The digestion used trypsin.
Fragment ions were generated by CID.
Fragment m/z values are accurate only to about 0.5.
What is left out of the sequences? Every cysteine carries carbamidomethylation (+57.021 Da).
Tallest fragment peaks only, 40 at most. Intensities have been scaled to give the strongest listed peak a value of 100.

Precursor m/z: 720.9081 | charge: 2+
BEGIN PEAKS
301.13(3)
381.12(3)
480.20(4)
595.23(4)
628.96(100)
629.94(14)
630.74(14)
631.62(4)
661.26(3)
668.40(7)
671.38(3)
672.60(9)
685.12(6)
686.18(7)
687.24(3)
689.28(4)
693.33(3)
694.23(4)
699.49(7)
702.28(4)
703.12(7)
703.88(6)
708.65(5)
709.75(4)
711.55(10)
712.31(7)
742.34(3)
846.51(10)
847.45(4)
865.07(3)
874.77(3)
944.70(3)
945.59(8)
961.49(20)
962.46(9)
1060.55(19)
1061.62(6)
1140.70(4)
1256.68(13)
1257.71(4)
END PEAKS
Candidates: {"PSPVVDFSLVVGPK": "99%"}
Modifications: none
Formula: C68H109N15O19
Theoretical neutral mass: 1439.8024 Da
Precursor mass error: -0.5 ppm
Matched intensity: 66%
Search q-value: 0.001
Measured neutral mass: 1439.802 Da
Order not shown by the fragments: P3-V4, S8-V11, G12-K14
Peak assignments: 301.13 (y(3)), 381.12 (b(4)), 480.20 (b(5)), 595.23 (b(6)), 628.96 (y(12)^2), 672.60 (y(13)^2), 699.49 (y(7)), 711.55 (p-18^2), 742.34 (b(7)), 846.51 (y(8)), 847.45 (y(8) M+1), 961.49 (y(9)), 962.46 (y(9) M+1), 1060.55 (y(10)), 1061.62 (y(10) M+1), 1140.70 (b(11)), 1256.68 (y(12)), 1257.71 (y(12) M+1)